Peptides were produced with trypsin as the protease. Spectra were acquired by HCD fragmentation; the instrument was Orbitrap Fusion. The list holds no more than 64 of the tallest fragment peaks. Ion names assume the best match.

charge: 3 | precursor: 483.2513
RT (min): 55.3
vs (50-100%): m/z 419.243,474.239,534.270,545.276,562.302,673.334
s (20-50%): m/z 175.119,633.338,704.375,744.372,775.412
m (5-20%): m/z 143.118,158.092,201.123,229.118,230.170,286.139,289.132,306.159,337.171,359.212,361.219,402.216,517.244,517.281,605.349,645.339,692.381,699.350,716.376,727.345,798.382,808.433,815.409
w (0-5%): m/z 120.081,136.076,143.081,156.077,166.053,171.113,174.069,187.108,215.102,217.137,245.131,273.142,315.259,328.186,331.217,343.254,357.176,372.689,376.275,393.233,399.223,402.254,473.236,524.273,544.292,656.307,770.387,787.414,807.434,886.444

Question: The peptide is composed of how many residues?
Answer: Peptide length = 11 residues.

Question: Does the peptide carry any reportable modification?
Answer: Yes, namely a TMT 6/10/11-plex tag on the N-terminus.

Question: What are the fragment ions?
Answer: 175.119 -> y1 +R; 306.159 -> y2 +M; 419.243 -> y3 +L; 534.270 -> y4 +D; 633.338 -> y5 +V; 704.375 -> y6 +A; 775.412 -> y7 +A; 359.212 -> b1 +[TMT6plex]-E; 474.239 -> b2 +D; 545.276 -> b3 +A; 673.334 -> b4 +Q; 744.372 -> b5 +A; 815.409 -> b6 +A; 158.092 -> y1-NH3; 289.132 -> y2-NH3; 402.216 -> y3-NH3; 517.244 -> y4-NH3; 886.444 -> y8-NH3; 656.307 -> b4-NH3; 727.345 -> b5-NH3; 798.382 -> b6-NH3; 331.217 -> a1; 517.281 -> a3; 645.339 -> a4; 716.376 -> a5; 787.414 -> a6; 143.081 -> int. AA; 143.118 -> int. AV-CO; 171.113 -> int. AV; 187.108 -> int. VD-CO; 201.123 -> int. DL-CO; 215.102 -> int. VD; 217.137 -> int. LM-CO; 229.118 -> int. DL; 245.131 -> int. LM; 286.139 -> int. AVD; 328.186 -> int. VDL; 357.176 -> int. AAVD; 399.223 -> int. AVDL; 230.170 -> whole tag

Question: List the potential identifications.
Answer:
1) [TMT6plex]-EDAQAAVDLMR (0.99)

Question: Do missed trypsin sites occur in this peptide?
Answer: No missed sites.

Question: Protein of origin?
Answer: SD22712p (CG5377, Q8MRU8), residues 100 to 110; it is shared, with other genes numbering 1.

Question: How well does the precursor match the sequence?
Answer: Against the calculated m/z of 483.2519, the error is -1.3 ppm.